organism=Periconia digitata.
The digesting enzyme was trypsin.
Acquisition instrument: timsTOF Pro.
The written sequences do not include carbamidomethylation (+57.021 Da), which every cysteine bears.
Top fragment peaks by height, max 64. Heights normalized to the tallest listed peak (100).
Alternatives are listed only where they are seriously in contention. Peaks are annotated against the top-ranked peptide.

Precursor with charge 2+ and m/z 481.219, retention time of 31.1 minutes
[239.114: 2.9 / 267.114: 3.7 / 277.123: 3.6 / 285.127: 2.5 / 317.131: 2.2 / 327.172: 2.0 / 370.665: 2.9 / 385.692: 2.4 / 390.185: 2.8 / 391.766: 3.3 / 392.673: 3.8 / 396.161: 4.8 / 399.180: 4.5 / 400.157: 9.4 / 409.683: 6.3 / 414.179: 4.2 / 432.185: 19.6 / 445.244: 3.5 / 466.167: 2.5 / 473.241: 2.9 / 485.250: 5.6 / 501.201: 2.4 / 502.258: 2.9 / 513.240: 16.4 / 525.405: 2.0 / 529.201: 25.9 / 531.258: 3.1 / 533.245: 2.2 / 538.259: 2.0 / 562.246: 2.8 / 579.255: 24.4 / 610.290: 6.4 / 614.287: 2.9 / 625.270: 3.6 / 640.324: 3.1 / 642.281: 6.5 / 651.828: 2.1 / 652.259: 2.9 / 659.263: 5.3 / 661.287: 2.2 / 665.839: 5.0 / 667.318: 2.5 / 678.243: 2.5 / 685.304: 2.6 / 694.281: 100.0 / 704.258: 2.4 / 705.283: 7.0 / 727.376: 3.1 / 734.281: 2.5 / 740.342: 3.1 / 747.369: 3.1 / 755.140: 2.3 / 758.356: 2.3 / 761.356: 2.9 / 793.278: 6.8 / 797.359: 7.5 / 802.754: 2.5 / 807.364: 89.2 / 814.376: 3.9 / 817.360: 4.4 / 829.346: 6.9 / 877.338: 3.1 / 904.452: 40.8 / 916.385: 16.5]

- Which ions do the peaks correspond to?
  internal-DFH = 400.157, y3-H2O = 414.179, y3 = 432.185, internal-PIDF = 473.241, internal-IDFH = 513.240, internal-DFHE = 529.201, y4 = 579.255, b6 = 667.318, y5 = 694.281, y6 = 807.364

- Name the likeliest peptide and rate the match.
  * GPIDFHEF	99%

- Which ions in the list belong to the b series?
  b6.